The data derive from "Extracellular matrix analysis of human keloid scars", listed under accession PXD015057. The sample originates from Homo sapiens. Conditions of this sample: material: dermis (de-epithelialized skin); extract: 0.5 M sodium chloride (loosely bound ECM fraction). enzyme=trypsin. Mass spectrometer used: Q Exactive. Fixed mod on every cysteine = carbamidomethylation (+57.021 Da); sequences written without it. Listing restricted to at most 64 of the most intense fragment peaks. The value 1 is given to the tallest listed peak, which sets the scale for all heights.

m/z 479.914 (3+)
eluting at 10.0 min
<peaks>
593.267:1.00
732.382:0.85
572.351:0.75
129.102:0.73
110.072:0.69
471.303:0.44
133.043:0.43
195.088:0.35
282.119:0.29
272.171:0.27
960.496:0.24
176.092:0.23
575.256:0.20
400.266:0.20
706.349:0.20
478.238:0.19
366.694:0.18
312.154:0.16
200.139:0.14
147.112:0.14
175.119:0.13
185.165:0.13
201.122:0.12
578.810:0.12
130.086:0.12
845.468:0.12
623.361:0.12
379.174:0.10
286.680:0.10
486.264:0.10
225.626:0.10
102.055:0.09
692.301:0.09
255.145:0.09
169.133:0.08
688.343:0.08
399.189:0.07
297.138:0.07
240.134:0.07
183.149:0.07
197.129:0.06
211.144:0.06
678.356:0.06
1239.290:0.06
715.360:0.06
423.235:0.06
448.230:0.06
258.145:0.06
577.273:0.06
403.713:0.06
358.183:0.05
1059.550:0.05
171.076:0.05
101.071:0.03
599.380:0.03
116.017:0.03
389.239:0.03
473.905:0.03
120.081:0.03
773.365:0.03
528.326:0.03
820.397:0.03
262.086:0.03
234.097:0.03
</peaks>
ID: NLYSDLKNLDSR
P(correct): 0.25
Observed mass: 1436.720 Da
Peak identities: 175.12: y1; 200.14: a2; 473.91: prec-H2O+++; 478.24: b4; 575.26: b5-H2O; 593.27: b5; 688.34: b6-H2O; 706.35: b6; 715.36: y6-NH3; 845.47: y7; 960.50: y8